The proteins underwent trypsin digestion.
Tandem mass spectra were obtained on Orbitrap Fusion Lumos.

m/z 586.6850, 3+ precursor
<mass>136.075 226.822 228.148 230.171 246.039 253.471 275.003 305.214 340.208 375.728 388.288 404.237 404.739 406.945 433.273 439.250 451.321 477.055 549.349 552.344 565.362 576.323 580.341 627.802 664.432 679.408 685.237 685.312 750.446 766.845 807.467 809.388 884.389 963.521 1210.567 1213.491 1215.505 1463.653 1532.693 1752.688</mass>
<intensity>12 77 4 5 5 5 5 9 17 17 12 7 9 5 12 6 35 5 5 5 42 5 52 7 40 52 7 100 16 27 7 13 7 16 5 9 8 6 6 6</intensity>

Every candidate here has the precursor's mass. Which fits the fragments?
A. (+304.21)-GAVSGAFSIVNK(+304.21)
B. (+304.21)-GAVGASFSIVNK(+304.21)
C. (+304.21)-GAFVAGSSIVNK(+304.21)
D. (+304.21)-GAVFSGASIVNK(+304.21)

C, namely (+304.21)-GAFVAGSSIVNK(+304.21).

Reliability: secure
Fragment ions:
| m/z | ion |
|---|---|
| 305.21 | whole tag |
| 433.27 | b2 |
| 451.32 | y1 |
| 552.34 | a3 |
| 565.36 | y2 |
| 580.34 | b3 |
| 664.43 | y3 |
| 679.41 | b4 |
| 750.45 | b5 |
| 807.47 | b6 |
| 963.52 | b8-H2O |